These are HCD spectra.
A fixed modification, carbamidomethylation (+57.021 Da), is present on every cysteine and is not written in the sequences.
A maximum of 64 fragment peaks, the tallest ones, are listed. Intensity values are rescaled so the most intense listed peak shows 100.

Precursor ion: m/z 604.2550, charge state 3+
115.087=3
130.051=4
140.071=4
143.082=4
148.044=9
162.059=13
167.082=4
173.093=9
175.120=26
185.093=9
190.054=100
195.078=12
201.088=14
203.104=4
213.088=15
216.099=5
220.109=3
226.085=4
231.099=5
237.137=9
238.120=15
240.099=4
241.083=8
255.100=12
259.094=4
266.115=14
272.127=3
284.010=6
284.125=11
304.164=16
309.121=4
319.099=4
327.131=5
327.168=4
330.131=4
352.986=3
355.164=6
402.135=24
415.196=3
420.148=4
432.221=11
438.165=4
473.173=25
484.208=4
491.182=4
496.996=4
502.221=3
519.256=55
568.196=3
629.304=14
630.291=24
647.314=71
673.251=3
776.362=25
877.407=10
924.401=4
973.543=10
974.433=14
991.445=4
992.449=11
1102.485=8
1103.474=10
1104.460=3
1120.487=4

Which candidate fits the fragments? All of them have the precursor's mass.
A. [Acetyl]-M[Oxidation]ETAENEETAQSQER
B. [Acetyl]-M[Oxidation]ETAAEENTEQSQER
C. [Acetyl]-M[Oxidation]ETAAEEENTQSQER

Best fit: B
Matching the b and y ions to the spectrum gives 9 for A, 13 for B and 11 for C.

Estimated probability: 0.99
Identified fragments: 190.054 = b1 | 647.314 = y5 | 519.256 = y4 | 175.120 = y1 | 776.362 = y6 | 473.173 = b4-H2O | 402.135 = b3-H2O | 630.291 = y5-NH3 | 304.164 = y2 | 213.088 = internal-ET-H2O | 201.088 = internal-AE | 974.433 = y8-NH3 | 629.304 = y5-H2O | 162.059 = a1 | 255.100 = b2-CH4SO | 432.221 = y3 | 877.407 = y7 | 1103.474 = y9-NH3 | 173.093 = internal-TA | 1102.485 = y9-H2O | 241.083 = internal-EE-H2O | 231.099 = internal-ET | 216.099 = internal-NT | 420.148 = b3 | 330.131 = internal-AEE | 143.082 = internal-AA | 319.099 = b2 | 203.104 = internal-ET-CO | 1120.487 = y9 | 991.445 = y8 | 259.094 = internal-EE | 491.182 = b4 | 673.251 = b6-H2O | 115.087 = internal-AA-CO | 415.196 = y3-NH3 | 272.127 = internal-AAE | 502.221 = y4-NH3